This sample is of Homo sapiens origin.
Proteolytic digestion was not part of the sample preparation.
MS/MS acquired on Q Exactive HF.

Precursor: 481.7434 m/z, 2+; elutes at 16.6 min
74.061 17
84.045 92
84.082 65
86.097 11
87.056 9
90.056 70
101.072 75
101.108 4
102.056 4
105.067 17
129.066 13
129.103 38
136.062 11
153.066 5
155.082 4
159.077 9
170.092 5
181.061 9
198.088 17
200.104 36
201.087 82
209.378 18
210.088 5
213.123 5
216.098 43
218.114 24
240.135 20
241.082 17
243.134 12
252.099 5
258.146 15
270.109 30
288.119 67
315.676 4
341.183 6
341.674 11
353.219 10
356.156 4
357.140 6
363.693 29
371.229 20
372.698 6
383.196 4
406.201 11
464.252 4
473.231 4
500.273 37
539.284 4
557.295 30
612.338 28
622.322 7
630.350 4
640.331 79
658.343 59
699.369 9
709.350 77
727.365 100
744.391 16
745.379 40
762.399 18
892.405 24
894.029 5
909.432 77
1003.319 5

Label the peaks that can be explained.
90.06 [y1 +A], 218.11 [y2 +Q], 258.15 [b2 +KE], 371.23 [b3 +L], 500.27 [b4 +E], 557.30 [b5 +G], 658.34 [b6 +T], 745.38 [b7 +S], 200.10 [y2-H2O], 201.09 [y2-NH3], 288.12 [y3-NH3], 240.14 [b2-H2O], 353.22 [b3-H2O], 539.28 [b5-H2O], 640.33 [b6-H2O], 727.37 [b7-H2O], 101.11 [a1], 630.35 [a6], 473.23 [precursor-NH3^2+], 159.08 [internal-GT], 198.09 [internal-SQ-H2O], 216.10 [internal-SQ], 243.13 [internal-EL], 74.06 [T immonium], 84.05 [E-H2O immonium], 84.08 [K-NH3 immonium], 86.10 [L/I immonium], 101.07 [Q immonium], 102.06 [E immonium]

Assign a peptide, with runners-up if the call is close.
KELEGTSQA
Confidence: near certain
Other contenders: none

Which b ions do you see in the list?
b2, b3, b4, b5, b6 and b7.

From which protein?
E3 ubiquitin-protein ligase MYLIP (MYLIP, Q8WY64), residues 161 to 169.

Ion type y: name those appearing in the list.
y1 and y2.

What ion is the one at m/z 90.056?
The peak at m/z 90.056 belongs to y1, i.e. the last residue (A), charge 1+.